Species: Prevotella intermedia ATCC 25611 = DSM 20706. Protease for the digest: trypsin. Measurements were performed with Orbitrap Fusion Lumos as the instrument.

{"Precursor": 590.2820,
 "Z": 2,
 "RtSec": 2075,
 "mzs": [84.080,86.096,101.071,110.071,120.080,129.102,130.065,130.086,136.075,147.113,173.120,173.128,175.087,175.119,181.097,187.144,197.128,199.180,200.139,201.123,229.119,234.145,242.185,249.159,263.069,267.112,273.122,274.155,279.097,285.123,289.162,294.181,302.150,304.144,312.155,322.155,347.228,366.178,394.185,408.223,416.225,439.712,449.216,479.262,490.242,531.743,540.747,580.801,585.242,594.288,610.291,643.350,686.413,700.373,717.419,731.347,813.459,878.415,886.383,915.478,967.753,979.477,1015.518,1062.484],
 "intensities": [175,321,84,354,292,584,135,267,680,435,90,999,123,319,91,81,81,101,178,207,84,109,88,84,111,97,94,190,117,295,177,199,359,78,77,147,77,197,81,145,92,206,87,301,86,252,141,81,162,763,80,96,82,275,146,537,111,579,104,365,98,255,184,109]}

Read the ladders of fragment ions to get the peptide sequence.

Precursor neutral mass is 1178.549 Da (m/z 590.2820, charge state 2+).

With water plus a proton (19.018) as the starting point, the y ladder from the C-terminus reads:
y1 147.113: +128.095 = K
y2 294.181: +147.068 = F
y3 408.223: +114.042 = N
y4 479.262: +71.039 = A
y5 594.288: +115.026 = D
y6 731.347: +137.059 = H
y7 878.415: +147.068 = F
From the final y ion to the full peptide (MH+): 301.14 = a gap (residues unknown)

The b ladder begins at 1.007 (a proton) and is read from the N-terminus:
b? 302.150: +301.143 = a gap (residues unknown)
b? 449.216: +147.066 = F
b? 886.383: +437.167 = a gap (residues unknown)
MH+ - H2O - last b ion: 275.16 = possibly F + K (order not shown)

Result: <gap 301.143>FHDANFK, incomplete where a mass is shown.

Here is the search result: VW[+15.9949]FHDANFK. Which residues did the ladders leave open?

VW[+15.9949] weighs 301.143, for the gap of 301.143.
Its calculated mass is 1178.551 Da, and the precursor gives 1178.549.

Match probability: 90%
Interpreted peaks: immonium K-17 (84.080); immonium H (110.071); immonium F (120.080); y1-18 (129.102); y1-17 (130.086); y1 (147.113); a2 (274.155); y2 (294.181); b2 (302.150); y6^2 (366.178); y3 (408.223); y7^2 (439.712); b3 (449.216); y4 (479.262); y8-18^2 (531.743); y8^2 (540.747); y5 (594.288); y6 (731.347); y7 (878.415); b7 (886.383); y8-18 (1062.484)